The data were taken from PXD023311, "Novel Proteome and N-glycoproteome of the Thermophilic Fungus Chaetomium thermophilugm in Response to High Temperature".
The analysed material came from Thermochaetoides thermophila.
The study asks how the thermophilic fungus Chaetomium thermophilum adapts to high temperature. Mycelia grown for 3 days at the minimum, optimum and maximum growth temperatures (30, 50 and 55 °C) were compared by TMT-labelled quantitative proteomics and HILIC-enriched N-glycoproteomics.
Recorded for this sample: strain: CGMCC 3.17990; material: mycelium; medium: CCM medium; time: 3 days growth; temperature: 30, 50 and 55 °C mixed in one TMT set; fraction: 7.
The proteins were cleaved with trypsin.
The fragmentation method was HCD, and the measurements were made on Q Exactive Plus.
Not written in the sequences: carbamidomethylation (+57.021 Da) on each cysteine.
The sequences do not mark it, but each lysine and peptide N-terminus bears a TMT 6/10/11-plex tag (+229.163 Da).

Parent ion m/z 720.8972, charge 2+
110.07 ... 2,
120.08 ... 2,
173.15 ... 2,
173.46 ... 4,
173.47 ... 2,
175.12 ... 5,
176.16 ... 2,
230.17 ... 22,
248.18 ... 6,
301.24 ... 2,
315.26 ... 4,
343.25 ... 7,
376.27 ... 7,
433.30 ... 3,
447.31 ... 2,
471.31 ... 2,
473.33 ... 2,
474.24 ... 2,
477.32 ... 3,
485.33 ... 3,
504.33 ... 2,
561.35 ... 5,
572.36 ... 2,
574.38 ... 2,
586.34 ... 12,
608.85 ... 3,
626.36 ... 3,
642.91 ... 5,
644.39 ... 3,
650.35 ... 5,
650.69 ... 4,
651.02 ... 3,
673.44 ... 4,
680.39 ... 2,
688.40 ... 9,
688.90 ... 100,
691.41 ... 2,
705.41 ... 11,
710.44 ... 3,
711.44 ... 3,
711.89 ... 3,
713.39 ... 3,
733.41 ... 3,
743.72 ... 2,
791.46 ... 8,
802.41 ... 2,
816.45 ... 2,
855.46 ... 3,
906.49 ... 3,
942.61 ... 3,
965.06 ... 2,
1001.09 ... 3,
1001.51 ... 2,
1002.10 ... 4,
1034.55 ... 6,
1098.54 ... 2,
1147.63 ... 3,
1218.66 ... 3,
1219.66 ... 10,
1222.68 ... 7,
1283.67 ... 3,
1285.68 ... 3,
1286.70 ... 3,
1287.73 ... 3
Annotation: 376.27 y1, 447.31 y2, 504.33 y3, 561.35 y4, 855.46 y6, 1098.54 y8, 343.25 b1, 471.31 b2, 586.34 b3, 733.41 b4, 644.39 y5-CH4SO, 791.46 y6-CH4SO, 906.49 y7-CH4SO, 1034.55 y8-CH4SO, 315.26 a1, 705.41 a4, 688.90 parent-CH4SO++, 711.89 parent-H2O++, 120.08 immonium F, 230.17 tag ion
Likeliest peptide: IQDFM[Oxidation]GGAK
ID confidence: 0.99
Mods: oxidation on M5; Calculated monoisotopic mass: 1439.7848 Da; Intensity explained: 59%; Bonds covered: 8 of 8; From protein: Crh-like protein (CTHT_0040700, G0SA20); Measured neutral mass: 1439.780 Da; Residues the ladder does not order: none